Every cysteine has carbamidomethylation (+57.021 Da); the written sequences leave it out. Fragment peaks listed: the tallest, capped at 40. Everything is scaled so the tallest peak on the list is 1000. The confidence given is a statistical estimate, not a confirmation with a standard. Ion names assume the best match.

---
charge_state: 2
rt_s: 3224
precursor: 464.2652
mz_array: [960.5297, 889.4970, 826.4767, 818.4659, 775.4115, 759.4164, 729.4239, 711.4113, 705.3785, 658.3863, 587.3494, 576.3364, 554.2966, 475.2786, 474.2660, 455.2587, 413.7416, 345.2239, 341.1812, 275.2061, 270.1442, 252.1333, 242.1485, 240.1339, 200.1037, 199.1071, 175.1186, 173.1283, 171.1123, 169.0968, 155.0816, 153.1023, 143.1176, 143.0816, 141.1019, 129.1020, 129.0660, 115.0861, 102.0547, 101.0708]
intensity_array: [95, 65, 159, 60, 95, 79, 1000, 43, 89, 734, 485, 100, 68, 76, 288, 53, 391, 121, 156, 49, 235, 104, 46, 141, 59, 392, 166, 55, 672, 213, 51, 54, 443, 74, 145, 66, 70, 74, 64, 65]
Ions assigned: 175.1186 y1 +R | 345.2239 y3 +AV | 474.2660 y4 +E | 587.3494 y5 +L | 658.3863 y6 +A | 729.4239 y7 +A | 826.4767 y8 +P | 413.7416 y8^2 | 199.1071 b2 +TP | 270.1442 b3 +A | 341.1812 b4 +A | 711.4113 y7-18 | 252.1333 b3-18 | 171.1123 a2 | 242.1485 a3 | 455.2587 precursor-18^2 | 115.0861 int. AA-28 | 141.1019 int. PA-28 | 143.0816 int. AA | 169.0968 int. PA | 240.1339 int. PAA | 102.0547 Imm-E
First choice: TPAALEAVR, probability 99%
Calculated mass: 926.5185 Da; Error: -2.9 ppm; Share of listed intensity explained: 78%; Bonds covered: 7 of 8; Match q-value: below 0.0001; Observed mass: 926.516 Da; Residues the ladder does not order: A7-V8

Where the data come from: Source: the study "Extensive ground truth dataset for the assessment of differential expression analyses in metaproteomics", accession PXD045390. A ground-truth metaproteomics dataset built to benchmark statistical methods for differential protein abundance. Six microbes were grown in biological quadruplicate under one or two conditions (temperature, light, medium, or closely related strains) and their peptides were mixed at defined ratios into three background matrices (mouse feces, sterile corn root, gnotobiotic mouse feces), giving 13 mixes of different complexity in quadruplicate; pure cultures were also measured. The digesting enzyme was trypsin. MS instrument: Orbitrap Exploris 480 | fragmentation: HCD.